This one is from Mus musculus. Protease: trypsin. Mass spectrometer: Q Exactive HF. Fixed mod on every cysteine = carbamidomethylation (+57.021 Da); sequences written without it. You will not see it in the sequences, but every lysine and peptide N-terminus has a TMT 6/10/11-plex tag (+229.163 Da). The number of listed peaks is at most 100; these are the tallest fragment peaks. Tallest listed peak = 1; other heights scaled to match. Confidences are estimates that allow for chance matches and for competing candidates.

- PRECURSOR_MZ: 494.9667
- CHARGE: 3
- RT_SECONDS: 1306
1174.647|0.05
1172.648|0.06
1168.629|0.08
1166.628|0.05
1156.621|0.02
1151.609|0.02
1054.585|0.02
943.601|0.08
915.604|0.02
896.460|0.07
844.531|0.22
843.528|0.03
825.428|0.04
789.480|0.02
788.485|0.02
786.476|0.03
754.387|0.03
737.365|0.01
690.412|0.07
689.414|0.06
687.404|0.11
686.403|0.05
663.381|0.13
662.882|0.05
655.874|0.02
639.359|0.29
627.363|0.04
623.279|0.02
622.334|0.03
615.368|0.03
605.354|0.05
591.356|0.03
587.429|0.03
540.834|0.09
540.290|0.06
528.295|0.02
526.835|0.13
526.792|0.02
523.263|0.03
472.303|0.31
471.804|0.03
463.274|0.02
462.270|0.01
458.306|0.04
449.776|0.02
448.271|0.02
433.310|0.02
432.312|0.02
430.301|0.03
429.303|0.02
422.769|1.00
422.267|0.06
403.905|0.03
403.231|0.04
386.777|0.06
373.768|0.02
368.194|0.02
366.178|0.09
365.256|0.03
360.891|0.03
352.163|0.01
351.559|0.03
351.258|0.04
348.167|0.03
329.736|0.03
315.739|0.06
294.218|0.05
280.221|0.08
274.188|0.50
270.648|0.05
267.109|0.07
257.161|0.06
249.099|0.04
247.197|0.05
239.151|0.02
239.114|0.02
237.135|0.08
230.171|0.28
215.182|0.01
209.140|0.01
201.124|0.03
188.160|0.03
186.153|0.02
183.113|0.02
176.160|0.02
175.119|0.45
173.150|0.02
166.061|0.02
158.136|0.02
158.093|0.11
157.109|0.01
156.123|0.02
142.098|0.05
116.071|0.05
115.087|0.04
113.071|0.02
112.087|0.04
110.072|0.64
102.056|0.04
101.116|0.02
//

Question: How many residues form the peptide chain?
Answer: Its length is 9 residues.

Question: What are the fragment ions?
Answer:
y1: 175.119
y2: 274.188
y3: 403.231
y4: 540.290
y4++: 270.648
y5: 639.359
y6: 754.387
y7: 825.428
y8: 896.460
b1: 587.429
b1++: 294.218
b2++: 329.736
b3++: 365.256
b4: 844.531
b4++: 422.769
b5: 943.601
b5++: 472.303
b6++: 540.834
b7++: 605.354
y1-H2O: 157.109
y1-NH3: 158.093
y2-NH3: 257.161
y4-NH3: 523.263
y5-NH3: 622.334
y6-NH3: 737.365
a5: 915.604
int. VH-CO: 209.140
int. VH: 237.135
int. HE-CO: 239.114
int. HE-H2O: 249.099
int. HE: 267.109
int. VHE-H2O: 348.167
int. DVH: 352.163
int. VHE: 366.178
imm E: 102.056
imm H: 110.072
imm R-NH3: 112.087
tag ion: 230.171

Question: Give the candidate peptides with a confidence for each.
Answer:
#1 KAADVHEVR	0.99

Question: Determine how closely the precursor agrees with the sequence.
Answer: The theoretical m/z is 494.9646, which gives an error of +4.2 ppm.